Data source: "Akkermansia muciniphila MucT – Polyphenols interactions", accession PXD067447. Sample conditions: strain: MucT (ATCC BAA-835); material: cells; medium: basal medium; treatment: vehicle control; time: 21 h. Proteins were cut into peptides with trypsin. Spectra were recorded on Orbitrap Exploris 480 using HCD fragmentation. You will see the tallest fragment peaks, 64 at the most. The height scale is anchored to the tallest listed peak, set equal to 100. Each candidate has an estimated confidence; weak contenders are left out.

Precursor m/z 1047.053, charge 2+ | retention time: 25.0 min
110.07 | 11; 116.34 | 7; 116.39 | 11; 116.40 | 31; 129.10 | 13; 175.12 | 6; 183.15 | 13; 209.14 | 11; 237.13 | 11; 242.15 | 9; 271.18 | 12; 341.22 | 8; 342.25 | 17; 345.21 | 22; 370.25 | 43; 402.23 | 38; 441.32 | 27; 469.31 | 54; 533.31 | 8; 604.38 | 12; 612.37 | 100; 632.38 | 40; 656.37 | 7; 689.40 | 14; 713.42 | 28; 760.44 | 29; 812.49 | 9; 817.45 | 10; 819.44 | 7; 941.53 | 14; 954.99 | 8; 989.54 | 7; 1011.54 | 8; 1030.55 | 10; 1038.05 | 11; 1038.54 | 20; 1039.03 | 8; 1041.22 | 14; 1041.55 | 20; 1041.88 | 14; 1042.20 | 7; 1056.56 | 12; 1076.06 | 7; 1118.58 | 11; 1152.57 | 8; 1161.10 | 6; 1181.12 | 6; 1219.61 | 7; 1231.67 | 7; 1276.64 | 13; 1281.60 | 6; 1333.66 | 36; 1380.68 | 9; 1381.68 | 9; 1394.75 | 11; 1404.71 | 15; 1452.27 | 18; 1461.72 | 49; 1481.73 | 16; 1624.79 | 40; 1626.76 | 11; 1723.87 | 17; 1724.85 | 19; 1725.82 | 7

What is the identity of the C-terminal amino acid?
The residue is lysine (K).

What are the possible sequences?
  KAAVVYGAGGYDEVTPLGPTK [99%]

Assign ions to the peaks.
y(6) 612.37
b(5) 469.31
y(15) 1461.72
b(4) 370.25
y(16) 1624.79
b(6) 632.38
y(4) 402.23
y(13) 1333.66
b(8) 760.44
y(7) 713.42
a(5) 441.32
y(3) 345.21
parent-NH3++ 1038.54
a(4) 342.25
y(17) 1723.87
b(15) 1481.73
y(14) 1404.71
y(9) 941.53
b(7) 689.40
y(1)-H2O 129.10
y(12) 1276.64
y(10) 1056.56
a(6) 604.38
b(3) 271.18
parent-H2O++ 1038.05
b(9) 817.45
y(8) 812.49
internal-AAV 242.15
b(14) M+1 1381.68
b(14) 1380.68
b(12) 1152.57
internal-AAVV 341.22
y(11) 1219.61

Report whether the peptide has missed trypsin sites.
1, C-terminal to K1.